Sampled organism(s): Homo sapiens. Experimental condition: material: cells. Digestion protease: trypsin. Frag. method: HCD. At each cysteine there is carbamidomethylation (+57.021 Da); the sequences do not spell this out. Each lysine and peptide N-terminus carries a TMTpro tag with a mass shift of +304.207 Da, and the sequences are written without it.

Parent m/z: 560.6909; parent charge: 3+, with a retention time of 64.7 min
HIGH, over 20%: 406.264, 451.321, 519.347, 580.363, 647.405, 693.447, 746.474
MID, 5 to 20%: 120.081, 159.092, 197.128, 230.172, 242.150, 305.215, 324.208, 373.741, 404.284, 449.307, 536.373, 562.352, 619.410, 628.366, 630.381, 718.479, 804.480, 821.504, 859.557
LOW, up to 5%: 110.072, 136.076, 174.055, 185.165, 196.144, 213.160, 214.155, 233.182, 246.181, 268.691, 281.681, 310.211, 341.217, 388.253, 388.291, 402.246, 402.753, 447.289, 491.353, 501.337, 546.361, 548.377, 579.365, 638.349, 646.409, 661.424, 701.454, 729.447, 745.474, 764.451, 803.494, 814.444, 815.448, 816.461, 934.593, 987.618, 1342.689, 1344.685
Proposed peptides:
1. TIQVLQIEK [very strong, 99%]
Molecular formula: C64[13C]14H136N14[15N]4O21; Intensity explained: 75%; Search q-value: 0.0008; Source protein: Thyroid receptor-interacting protein 11 (TRIP11, Q15643); Position in protein: 293-301; Protein's organism: Homo sapiens; Precursor neutral mass: 1679.051 Da
Explained peaks: internal VL-CO (185.165), internal VL (213.160), internal IQ-CO (214.155), internal IQ (242.150), y(2)-H2O++ (281.681), cleaved tag (305.215), internal IQV (341.217), b(1) (406.264), y(1) (451.321), a(2) (491.353), b(2)-H2O (501.337), b(2) (519.347), y(2)-H2O (562.352), y(2) (580.363), a(3) (619.410), b(3)-NH3 (630.381), b(3) (647.405), y(3) (693.447), a(4) (718.479), b(4)-NH3 (729.447), b(4) (746.474), y(4)-H2O (803.494), y(4)-NH3 (804.480), y(4) (821.504), b(5) (859.557), y(5) (934.593), b(6) (987.618)